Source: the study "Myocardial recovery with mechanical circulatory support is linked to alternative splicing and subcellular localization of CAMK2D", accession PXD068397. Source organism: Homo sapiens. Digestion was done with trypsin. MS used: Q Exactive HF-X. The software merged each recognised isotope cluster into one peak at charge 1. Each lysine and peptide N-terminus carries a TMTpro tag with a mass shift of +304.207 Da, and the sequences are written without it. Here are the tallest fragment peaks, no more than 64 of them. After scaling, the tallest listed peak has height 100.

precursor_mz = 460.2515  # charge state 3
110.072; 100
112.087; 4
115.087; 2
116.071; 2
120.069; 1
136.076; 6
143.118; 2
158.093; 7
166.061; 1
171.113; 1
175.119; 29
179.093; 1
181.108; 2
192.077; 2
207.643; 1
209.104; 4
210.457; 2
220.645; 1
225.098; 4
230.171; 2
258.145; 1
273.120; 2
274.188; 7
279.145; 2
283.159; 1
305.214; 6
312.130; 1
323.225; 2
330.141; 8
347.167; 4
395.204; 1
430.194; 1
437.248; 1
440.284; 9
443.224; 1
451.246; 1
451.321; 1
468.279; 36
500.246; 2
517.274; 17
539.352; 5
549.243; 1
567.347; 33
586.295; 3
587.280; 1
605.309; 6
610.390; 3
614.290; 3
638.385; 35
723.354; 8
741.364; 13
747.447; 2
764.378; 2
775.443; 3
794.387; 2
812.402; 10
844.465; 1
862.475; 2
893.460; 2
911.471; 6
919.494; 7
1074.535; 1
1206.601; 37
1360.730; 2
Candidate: YVAHSGIGDR
Conf.: 0.99
Modifications: only the fixed ones
Formula: C54[13C]7H96N16[15N]2O18
Calculated monoisotopic mass: 1377.7326 Da
Mass error: +0.1 ppm
Intensity explained: 82%
Bond coverage: 8 of 9
From protein: Inter-alpha-trypsin inhibitor heavy chain H5 (ITIH5, Q86UX2)
Protein positions: 387-396
Precursor neutral mass: 1377.733 Da
Stretches of unproven order: G8-D9
Assigned peaks:
175.119	y1
347.167	y3
517.274	y5
741.364	y7
812.402	y8
911.471	y9
468.279	b1
567.347	b2
638.385	b3
775.443	b4
862.475	b5
919.494	b6
158.093	y1-NH3
273.120	y2-NH3
330.141	y3-NH3
443.224	y4-NH3
500.246	y5-NH3
586.295	y6-H2O
587.280	y6-NH3
723.354	y7-H2O
794.387	y8-H2O
893.460	y9-H2O
844.465	b5-H2O
451.246	b6-H2O++
440.284	a1
539.352	a2
610.390	a3
747.447	a4
143.118	VA-CO internal
171.113	VA internal
181.108	AH-CO internal
209.104	AH internal
225.098	HS internal
258.145	SGI internal
395.204	VAHS internal
110.072	H immonium
112.087	R-NH3 immonium
136.076	Y immonium
305.214	cleaved tag